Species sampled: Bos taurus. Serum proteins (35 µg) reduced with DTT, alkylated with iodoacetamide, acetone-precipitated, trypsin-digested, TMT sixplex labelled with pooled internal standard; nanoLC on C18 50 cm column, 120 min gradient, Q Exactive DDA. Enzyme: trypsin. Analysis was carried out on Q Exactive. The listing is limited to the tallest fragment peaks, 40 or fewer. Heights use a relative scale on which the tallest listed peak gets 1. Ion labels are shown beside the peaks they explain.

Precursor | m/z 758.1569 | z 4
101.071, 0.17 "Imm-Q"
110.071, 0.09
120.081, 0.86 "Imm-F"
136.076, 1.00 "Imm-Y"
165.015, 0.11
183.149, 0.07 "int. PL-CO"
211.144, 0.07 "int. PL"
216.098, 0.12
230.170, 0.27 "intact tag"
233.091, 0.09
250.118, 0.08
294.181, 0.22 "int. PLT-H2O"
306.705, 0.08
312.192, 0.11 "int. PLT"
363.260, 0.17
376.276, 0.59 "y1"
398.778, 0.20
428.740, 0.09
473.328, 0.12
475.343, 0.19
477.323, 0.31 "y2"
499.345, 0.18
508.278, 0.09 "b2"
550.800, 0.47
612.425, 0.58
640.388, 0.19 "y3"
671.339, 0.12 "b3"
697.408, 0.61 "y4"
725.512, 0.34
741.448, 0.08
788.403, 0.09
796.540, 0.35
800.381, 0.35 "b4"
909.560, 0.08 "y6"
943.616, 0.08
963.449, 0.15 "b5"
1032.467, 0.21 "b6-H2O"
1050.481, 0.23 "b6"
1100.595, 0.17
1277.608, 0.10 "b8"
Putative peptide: (tmt)-FMYEYSINYGQAPLTLLVGYTK(tmt)
Estimated probability: 0.99
Theoretical neutral mass: 3028.6026 Da
Error: -1.3 ppm
Share of listed intensity explained: 61%